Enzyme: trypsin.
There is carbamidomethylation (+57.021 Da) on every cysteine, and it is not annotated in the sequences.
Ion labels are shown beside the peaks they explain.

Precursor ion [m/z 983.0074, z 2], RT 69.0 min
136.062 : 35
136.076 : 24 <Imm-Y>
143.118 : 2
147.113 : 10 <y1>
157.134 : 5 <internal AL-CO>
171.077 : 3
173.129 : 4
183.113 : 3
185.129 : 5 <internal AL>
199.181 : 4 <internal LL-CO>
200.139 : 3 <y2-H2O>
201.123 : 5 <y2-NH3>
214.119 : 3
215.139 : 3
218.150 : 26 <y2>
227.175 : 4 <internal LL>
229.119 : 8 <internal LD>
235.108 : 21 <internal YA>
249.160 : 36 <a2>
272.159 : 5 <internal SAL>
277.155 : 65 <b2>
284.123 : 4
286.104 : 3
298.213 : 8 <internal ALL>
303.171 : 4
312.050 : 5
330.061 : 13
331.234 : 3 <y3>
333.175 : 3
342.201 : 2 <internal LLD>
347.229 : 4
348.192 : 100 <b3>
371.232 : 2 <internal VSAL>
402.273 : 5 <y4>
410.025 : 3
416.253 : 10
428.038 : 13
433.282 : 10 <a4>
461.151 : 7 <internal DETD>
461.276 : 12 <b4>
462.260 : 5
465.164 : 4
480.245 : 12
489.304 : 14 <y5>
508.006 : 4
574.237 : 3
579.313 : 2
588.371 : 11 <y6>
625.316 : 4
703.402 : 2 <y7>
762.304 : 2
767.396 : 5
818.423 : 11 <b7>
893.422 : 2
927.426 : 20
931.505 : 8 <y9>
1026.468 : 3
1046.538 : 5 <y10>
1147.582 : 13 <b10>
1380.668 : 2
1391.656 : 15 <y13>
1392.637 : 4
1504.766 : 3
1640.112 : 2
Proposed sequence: IYALLDETDIDDVSALAK 0.99
PTMs: none; Monoisotopic mass: 1963.9990 Da; Explained intensity: 70%; Cleavages seen: 15 of 17; Observed mass: 1964.000 Da